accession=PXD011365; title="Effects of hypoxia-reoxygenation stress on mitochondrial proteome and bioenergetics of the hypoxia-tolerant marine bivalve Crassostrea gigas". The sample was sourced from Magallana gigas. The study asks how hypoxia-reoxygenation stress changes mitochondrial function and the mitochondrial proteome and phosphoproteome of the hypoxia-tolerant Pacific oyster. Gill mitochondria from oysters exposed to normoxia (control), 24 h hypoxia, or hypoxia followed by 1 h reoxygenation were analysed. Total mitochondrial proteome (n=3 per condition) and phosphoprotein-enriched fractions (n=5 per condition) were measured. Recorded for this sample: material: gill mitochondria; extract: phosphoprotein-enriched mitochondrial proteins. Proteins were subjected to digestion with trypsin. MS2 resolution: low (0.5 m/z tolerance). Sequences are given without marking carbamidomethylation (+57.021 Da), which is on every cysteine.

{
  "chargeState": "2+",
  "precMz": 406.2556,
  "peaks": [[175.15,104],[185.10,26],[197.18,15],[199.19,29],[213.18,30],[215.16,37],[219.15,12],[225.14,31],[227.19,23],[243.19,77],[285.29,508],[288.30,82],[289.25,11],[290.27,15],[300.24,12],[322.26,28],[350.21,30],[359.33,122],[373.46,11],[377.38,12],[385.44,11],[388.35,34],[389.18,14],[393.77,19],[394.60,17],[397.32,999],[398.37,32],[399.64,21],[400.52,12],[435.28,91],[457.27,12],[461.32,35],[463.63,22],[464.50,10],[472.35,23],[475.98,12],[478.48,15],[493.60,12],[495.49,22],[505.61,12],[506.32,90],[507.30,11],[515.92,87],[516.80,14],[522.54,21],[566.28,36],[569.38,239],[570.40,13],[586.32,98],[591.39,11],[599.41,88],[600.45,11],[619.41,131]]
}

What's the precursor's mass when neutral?
810.497 Da, i.e. (m/z − 1.00728) × 2.

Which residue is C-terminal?
R, that is, arginine.

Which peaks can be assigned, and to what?
| m/z | ion |
|---|---|
| 175.15 | y1 |
| 215.16 | a2 |
| 225.14 | b2-H2O |
| 243.19 | b2 |
| 285.29 | y5(2+) |
| 288.30 | y2 |
| 322.26 | b3-H2O |
| 359.33 | y3 |
| 397.32 | parent-H2O(2+) |
| 435.28 | b4-H2O |
| 472.35 | y4 |
| 506.32 | b5-H2O |
| 507.30 | b5-H2O M+1 |
| 569.38 | y5 |
| 570.40 | y5 M+1 |
| 619.41 | b6-H2O |

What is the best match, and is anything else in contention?
ELPIAIR
Confidence: confident, 99%

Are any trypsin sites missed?
Count: 0.

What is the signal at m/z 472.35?
Peak m/z 472.35 -> y4: the last 4 residues (IAIR), charge 1+.